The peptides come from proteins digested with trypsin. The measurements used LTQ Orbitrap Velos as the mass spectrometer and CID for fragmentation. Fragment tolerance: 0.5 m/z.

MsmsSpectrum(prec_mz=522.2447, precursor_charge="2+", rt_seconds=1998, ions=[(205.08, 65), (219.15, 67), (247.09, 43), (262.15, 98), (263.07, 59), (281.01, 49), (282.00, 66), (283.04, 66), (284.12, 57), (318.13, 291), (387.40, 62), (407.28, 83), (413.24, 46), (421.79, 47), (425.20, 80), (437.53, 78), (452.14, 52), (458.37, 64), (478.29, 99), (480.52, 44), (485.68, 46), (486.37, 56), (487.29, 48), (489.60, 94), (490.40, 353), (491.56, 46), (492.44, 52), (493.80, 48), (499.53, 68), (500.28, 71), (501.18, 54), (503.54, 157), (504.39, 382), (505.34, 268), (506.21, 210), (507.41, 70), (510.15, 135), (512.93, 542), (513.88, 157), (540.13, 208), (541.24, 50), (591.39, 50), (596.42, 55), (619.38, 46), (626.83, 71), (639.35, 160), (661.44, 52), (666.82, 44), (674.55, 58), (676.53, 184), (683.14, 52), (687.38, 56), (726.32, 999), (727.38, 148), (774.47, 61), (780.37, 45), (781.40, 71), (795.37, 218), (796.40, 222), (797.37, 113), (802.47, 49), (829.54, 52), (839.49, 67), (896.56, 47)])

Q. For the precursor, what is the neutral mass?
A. The neutral mass is 1042.475 Da, from (m/z − 1.00728) × 2.

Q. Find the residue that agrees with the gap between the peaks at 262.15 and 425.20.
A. Subtraction gives 163.05, which matches the residue mass of tyrosine (Y) (163.06).

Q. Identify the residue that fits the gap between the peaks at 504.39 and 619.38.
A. The gap equals 114.99 and corresponds to aspartate (D), which has a residue mass of 115.03.

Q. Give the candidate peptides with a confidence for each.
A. M[Oxidation]GISVDYSR (confidence 0.99)

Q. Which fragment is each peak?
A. 262.15 y2 | 425.20 y3 | 540.13 y4 | 639.35 y5 | 726.32 y6 | 839.49 y7 | 205.08 b2 | 318.13 b3 | 504.39 b5 | 619.38 b6 | 407.28 y3-H2O | 512.93 precursor-H2O^2 | 541.24 y4+i | 727.38 y6+i

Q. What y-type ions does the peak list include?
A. y2, y3, y4, y5, y6 and y7.